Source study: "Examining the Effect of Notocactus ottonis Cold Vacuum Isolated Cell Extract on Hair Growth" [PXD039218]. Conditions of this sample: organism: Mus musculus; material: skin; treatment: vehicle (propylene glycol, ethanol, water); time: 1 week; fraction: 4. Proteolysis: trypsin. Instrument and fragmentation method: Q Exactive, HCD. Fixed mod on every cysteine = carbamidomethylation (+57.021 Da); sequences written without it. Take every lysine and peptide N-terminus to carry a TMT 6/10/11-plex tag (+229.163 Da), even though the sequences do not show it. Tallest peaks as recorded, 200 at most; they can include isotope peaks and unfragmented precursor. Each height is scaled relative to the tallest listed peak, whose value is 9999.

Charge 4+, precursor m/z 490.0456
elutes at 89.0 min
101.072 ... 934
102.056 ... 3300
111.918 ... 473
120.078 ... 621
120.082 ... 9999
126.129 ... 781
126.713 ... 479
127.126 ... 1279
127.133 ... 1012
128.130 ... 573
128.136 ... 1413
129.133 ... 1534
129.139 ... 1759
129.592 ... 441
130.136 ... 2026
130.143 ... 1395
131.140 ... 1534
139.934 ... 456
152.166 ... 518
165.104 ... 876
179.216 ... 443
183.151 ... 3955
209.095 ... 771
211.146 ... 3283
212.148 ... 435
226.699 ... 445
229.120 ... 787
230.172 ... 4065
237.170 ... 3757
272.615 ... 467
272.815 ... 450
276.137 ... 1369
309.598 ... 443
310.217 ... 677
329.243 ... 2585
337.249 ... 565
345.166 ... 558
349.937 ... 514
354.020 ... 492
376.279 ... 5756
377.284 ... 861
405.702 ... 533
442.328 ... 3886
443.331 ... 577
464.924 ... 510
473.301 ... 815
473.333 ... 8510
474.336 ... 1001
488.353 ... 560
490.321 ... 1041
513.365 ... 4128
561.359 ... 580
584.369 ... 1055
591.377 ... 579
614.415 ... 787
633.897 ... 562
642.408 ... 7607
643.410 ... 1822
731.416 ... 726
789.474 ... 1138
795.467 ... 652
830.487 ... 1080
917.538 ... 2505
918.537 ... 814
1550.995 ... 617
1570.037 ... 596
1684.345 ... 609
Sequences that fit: {"VLAEFQPLVEEPK": "99%"}
PTMs: only the fixed ones; Mass error: +10.0 ppm; Intensity explained: 84%; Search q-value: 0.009; Observed mass: 1956.153 Da; Residues the ladder does not order: P7-L8
Interpreted peaks: 120.082 immonium F, 473.333 y2, 642.408 b4, 376.279 y1, 513.365 b3, 230.172 intact tag, 183.151 int(PL-CO), 442.328 b2, 237.170 y2 2+, 102.056 immonium E, 211.146 int(PL), 329.243 b1, 917.538 b6, 130.136 reporter, 643.410 b4 M+1, 129.139 reporter, 129.133 reporter, 131.140 reporter, 128.136 reporter, 130.143 reporter, 276.137 int(FQ), 127.126 reporter, 789.474 b5, 830.487 y5, 584.369 y3-H2O, 127.133 reporter, 474.336 y2 M+1, 101.072 immonium Q, 377.284 y1 M+1, 918.537 b6 M+1, 229.120 int(VE), 614.415 a4, 126.129 reporter, 731.416 y4, 310.217 int(PLV), 443.331 b2 M+1, 128.130 reporter, 212.148 int(PL) M+1